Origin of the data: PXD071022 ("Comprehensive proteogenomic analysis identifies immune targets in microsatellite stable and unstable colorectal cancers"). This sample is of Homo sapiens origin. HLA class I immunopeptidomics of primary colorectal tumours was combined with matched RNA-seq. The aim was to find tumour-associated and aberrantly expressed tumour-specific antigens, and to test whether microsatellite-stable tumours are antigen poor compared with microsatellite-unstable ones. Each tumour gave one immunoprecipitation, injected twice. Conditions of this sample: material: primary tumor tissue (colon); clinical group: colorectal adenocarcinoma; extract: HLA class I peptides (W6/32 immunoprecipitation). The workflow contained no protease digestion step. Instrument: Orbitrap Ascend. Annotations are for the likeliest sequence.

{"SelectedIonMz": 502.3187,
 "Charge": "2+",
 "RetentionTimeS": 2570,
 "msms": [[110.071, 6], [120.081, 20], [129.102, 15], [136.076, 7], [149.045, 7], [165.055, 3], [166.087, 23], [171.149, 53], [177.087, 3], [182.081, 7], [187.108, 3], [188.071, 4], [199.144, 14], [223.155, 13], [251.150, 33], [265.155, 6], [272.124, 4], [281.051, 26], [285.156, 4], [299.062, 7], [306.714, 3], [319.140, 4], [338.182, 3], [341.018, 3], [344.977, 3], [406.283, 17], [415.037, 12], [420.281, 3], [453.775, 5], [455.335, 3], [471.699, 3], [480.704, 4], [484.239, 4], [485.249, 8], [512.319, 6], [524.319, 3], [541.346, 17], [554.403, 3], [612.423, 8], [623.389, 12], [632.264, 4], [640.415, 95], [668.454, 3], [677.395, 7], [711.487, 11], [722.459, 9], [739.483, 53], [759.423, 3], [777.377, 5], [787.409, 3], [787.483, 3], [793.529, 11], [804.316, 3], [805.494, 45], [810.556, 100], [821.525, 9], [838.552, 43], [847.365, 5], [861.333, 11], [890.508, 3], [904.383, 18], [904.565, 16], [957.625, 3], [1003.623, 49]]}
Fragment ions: y_1 = 166.087 | y_2 = 265.155 | y_6 = 677.395 | y_7 = 805.494 | y_8 = 904.565 | b_2 = 199.144 | b_4 = 455.335 | b_5 = 554.403 | b_7 = 739.483 | b_8 = 838.552 | b_7-NH3 = 722.459 | b_8-NH3 = 821.525 | a_2 = 171.149 | a_7 = 711.487 | a_8 = 810.556 | int VNA = 285.156 | F immonium = 120.081
Call: VVKKVNAVF (near certain, 99%)
Elemental formula: C48H82N12O11 | Calculated monoisotopic mass: 1002.6226 Da | Bond coverage: 7 of 8 | Protein match: Peroxisomal multifunctional enzyme type 2 (HSD17B4, P51659) | Residues: 642-650